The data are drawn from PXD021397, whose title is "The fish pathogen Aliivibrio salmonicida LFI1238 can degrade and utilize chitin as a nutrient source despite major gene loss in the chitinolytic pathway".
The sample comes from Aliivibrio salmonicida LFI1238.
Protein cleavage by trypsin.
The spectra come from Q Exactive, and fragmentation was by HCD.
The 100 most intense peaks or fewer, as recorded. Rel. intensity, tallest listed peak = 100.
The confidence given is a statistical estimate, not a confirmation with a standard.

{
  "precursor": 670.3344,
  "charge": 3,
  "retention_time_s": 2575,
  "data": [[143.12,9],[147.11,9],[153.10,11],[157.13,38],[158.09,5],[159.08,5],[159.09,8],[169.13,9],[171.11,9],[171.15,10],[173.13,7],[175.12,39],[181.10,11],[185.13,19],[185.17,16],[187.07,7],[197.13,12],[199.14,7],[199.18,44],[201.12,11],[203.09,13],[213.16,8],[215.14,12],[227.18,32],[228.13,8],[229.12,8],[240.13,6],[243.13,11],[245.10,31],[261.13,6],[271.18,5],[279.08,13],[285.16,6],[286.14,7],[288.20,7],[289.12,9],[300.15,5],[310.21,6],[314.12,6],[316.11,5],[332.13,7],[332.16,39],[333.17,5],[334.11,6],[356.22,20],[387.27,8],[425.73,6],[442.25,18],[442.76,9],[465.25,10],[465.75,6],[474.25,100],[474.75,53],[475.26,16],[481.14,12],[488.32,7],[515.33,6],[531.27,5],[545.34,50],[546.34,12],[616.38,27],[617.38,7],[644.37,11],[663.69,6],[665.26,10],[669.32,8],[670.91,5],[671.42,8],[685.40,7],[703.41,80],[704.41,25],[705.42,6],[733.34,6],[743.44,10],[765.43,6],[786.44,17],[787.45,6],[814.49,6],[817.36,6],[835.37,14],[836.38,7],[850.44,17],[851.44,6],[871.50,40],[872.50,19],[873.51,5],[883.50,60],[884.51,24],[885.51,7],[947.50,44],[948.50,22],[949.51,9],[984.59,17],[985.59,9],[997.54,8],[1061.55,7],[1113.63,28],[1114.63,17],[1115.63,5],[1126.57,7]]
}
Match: AIM[Oxidation]MSDLGLNPM[Oxidation]SAGTVIR (prob. 85%) or AIMM[Oxidation]SDLGLNPM[Oxidation]SAGTVIR (prob. 15%)
Modified residues: oxidation on M3 and oxidation on M12 | Chemical formula: C83H145N23O28S3 | Precursor error: +1.1 ppm | Share of listed intensity explained: 69% | Cleavages seen: 14 of 18 | From protein: Ribosome-recycling factor (frr, B6EK54) | Protein's organism: Aliivibrio salmonicida | Measured neutral mass: 2007.981 Da
Fragment assignments (first sequence):
143.12 internal LG-CO
157.13 a2
158.09 y1-NH3
159.08 internal SA
171.11 internal LG
173.13 internal TV-CO
175.12 y1
185.13 b2
185.17 internal VI-CO
201.12 internal TV
213.16 internal VI
228.13 internal LN
229.12 internal DL
245.10 internal PM[Oxidation]
261.13 internal IM[Oxidation]
271.18 y2-NH3
279.08 internal M[Oxidation]M
285.16 internal GLN
286.14 internal DLG
288.20 y2
314.12 internal PM[Oxidation]S-H2O
332.13 internal PM[Oxidation]S
332.16 b3
333.17 b3 M+1
334.11 internal MSD
387.27 y3
425.73 y8^2
442.25 y9-CH4SO^2
442.76 y9-CH4SO^2 M+1
465.25 y9-H2O^2
465.75 y9-H2O^2 M+1
474.25 y9^2
474.75 y9^2 M+1
475.26 y9^2 M+2
481.14 internal M[Oxidation]MSD
488.32 y4
531.27 y10^2
545.34 y5
546.34 y5 M+1
616.38 y6
617.38 y6 M+1
665.26 b6
685.40 y7-H2O
703.41 y7
704.41 y7 M+1
705.42 y7 M+2
786.44 y8-CH4SO
787.45 y8-CH4SO M+1
817.36 b8-H2O
835.37 b8
836.38 b8 M+1
850.44 y8
851.44 y8 M+1
883.50 y9-CH4SO
884.51 y9-CH4SO M+1
885.51 y9-CH4SO M+2
947.50 y9
948.50 y9 M+1
949.51 y9 M+2
997.54 y10-CH4SO
1061.55 y10